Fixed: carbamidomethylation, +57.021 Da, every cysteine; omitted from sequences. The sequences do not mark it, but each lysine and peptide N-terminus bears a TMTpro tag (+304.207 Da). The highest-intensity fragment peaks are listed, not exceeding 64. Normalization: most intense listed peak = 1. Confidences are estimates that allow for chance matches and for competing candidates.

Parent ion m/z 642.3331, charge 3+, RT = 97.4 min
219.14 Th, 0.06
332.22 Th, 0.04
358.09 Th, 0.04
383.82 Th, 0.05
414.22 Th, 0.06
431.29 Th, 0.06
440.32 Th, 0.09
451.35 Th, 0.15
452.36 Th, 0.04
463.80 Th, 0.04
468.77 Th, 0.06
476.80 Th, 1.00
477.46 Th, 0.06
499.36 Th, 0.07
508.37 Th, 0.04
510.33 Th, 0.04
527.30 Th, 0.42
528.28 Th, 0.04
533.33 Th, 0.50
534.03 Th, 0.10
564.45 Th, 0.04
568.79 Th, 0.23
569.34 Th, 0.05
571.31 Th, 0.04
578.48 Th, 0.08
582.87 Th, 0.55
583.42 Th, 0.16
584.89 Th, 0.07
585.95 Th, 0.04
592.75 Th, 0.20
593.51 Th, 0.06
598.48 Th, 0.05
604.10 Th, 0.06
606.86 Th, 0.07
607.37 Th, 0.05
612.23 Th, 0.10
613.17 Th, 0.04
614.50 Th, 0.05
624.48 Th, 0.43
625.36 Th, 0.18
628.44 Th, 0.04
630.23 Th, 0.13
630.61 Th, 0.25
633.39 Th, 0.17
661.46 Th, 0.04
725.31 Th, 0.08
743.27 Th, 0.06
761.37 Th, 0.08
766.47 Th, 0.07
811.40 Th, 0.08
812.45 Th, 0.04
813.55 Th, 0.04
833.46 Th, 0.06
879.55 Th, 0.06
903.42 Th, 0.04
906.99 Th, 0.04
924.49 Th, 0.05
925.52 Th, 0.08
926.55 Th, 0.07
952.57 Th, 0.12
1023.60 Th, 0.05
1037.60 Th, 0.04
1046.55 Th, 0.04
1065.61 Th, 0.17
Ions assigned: 440.32 (b5^2), 533.33 (b7^2), 534.03 (y5), 582.87 (b8^2), 630.23 (y6-H2O), 630.61 (b9-H2O^2), 761.37 (y7), 766.47 (b4), 811.40 (b12^2), 879.55 (b5), 1046.55 (y10), 1065.61 (b7)
Candidates:
- VFNTLGEVLNDDPST [85%]
Mass error: +1.3 ppm; Share of listed intensity explained: 29%; Cleavages seen: 6 of 14; Source protein: ATP synthase subunit beta (atpD, A0A291QFM2); Position in protein: 103-117; Protein's organism: Streptomyces formicae; Specificity: one end was not made by the enzyme

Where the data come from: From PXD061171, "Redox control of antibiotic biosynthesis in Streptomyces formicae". Sample organism: Streptomyces formicae. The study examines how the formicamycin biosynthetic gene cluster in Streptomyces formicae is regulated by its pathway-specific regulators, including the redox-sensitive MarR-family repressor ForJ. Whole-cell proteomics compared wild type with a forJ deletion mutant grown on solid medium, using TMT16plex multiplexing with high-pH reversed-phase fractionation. The sample: material: whole-cell biomass; medium: SFM agar; time: 5 days growth. The protease used was trypsin. These are CID spectra acquired on Orbitrap Eclipse. Fragments were measured at unit resolution, so match them within 0.5 m/z.